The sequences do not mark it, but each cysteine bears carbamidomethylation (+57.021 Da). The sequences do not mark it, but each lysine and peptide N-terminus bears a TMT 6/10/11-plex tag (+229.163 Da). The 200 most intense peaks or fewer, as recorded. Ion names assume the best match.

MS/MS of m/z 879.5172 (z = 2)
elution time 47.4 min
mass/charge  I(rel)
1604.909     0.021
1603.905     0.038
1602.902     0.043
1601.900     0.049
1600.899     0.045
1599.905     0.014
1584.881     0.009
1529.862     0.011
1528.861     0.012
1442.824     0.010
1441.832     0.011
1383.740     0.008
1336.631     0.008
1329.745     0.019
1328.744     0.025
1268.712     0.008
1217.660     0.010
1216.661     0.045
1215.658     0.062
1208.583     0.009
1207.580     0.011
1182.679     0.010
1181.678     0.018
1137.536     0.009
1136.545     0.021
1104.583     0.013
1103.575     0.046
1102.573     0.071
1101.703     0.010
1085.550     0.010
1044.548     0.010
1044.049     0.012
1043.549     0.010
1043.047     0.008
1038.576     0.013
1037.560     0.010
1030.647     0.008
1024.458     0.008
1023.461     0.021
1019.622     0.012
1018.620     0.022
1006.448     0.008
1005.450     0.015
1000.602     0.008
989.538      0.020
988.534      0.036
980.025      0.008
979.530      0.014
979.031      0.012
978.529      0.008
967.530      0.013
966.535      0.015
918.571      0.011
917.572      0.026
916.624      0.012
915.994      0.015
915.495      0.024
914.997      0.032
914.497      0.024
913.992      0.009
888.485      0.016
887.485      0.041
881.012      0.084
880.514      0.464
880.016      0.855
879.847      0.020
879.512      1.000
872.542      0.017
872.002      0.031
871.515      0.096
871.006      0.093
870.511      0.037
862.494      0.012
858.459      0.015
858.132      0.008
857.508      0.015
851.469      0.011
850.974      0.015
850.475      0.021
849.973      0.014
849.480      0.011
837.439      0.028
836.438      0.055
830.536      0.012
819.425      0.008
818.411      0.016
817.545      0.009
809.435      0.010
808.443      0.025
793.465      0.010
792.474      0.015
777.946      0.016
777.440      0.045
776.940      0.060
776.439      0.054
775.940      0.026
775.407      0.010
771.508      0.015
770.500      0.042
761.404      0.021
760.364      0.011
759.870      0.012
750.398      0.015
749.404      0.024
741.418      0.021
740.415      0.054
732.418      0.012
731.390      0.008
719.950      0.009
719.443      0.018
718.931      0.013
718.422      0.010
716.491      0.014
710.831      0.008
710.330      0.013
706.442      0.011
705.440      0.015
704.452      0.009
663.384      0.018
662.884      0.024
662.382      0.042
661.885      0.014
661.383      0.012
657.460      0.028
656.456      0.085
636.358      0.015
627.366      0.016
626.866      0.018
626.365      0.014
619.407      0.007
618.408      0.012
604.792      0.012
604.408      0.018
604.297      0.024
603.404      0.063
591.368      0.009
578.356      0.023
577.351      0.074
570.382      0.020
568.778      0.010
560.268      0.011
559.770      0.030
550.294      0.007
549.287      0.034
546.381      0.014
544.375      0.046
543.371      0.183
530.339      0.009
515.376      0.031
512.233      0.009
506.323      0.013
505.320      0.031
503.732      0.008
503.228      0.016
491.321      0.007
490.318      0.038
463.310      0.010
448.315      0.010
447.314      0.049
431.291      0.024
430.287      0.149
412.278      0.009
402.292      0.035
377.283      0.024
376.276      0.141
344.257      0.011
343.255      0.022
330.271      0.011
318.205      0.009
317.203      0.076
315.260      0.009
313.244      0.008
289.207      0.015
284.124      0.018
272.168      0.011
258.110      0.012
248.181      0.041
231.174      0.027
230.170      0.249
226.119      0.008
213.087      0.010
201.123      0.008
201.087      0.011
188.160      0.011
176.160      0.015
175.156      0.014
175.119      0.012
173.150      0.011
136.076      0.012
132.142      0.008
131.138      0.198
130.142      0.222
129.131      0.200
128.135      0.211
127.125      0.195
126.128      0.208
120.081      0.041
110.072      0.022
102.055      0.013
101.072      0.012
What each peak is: 879.51 prec²⁺, 880.02 prec²⁺ 13C, 880.51 prec²⁺ 13C2, 230.17 cleaved tag, 130.14 tag reporter, 128.14 tag reporter, 126.13 tag reporter, 129.13 tag reporter, 131.14 tag reporter, 127.13 tag reporter, 543.37 b(3), 430.29 b(2), 376.28 y(1), 871.52 prec-NH3²⁺ 13C, 871.01 prec-NH3²⁺, 656.46 b(4), 881.01 prec²⁺ 13C3, 317.20 b(1), 577.35 y(3), 1102.57 y(7), 1215.66 y(8), 740.42 y(4), 1103.58 y(7) 13C, 544.38 b(3) 13C, 1216.66 y(8) 13C, 770.50 b(5), 120.08 Imm-F, 887.49 y(5), 490.32 y(2), 870.51 prec-H2O²⁺, 988.53 y(6), 402.29 a(2), 515.38 a(3), 657.46 b(4) 13C, 231.17 cleaved tag 13C, 1328.74 y(9), 377.28 y(1) 13C, 431.29 b(2) 13C, 578.36 y(3) 13C, 1018.62 b(7), 741.42 y(4) 13C, 989.54 y(6) 13C, 1329.75 y(9) 13C, 1181.68 b(8), 888.49 y(5) 13C, 771.51 b(5) 13C, 289.21 a(1), 1104.58 y(7) 13C2, 136.08 Imm-Y, 1019.62 b(7) 13C, 1441.83 y(10), 1217.66 y(8) 13C2, 1182.68 b(8) 13C, 1085.55 y(7)-NH3, 1442.82 y(10) 13C, 412.28 b(2)-H2O, 318.21 b(1) 13C, 132.14 tag reporter 13C, 1000.60 b(7)-H2O, 1268.71 b(9), 491.32 y(2) 13C
Best candidate: SLIINTFYSNK [near certain]
Chemical formula: C76[13C]8H134N16[15N]2O22
Monoisotopic mass: 1757.0129 Da
Error: +3.9 ppm
Order not fixed by the main ion series: none

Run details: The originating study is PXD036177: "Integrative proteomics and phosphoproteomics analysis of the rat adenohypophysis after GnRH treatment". The biological source of the sample is Rattus norvegicus. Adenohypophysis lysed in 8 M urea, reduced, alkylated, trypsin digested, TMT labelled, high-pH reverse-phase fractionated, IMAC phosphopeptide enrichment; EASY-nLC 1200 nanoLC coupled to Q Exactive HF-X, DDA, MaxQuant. Sample conditions: material: adenohypophysis; multiplexed conditions: negative control and GnRH (gonadorelin) treated. The protease here was trypsin. How were the ions fragmented? By HCD.